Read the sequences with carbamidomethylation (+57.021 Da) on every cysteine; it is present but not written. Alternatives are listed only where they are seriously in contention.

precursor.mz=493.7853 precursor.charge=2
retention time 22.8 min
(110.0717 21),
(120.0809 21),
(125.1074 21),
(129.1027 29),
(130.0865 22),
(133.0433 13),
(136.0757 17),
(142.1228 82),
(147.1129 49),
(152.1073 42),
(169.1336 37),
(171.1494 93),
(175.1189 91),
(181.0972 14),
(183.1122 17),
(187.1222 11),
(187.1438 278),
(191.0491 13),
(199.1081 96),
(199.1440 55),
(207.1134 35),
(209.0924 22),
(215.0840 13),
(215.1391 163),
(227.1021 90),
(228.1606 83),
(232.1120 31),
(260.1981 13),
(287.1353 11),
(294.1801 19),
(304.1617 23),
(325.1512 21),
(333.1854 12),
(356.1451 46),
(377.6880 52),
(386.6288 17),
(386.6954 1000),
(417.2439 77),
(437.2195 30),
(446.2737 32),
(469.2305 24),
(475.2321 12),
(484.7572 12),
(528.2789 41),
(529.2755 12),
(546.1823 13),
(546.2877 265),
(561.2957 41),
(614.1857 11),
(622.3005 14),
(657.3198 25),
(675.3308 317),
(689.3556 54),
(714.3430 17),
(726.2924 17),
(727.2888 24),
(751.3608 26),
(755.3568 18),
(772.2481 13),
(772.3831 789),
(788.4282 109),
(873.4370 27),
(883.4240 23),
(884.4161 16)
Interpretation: VVVQDLGTR (confidence 90%)
PTMs: none
Theoretical neutral mass: 985.5556 Da
Precursor error: +0.4 ppm
Explained intensity: 10%
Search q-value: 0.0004
From protein: Protocadherin-16 (DCHS1, F6XB32)
Residues the ladder does not order: G7-T8
Assigned peaks:
788.4282,y7
171.1494,a2
175.1189,y1
199.1440,b2
689.3556,y6
561.2957,y5
446.2737,y4
333.1854,y3
Likely co-fragmented peptide: LTPEEIER/2 at m/z 493.76, with b2 215.1391, y2 304.1617, y3 417.2439, y4 546.2877, y5 675.3308, y6 772.3831

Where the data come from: Species sampled: Equus caballus. Recorded for this sample: material: spermatozoa (semen pellet). The protease here was trypsin. MS/MS on Q Exactive HF, fragmentation by HCD.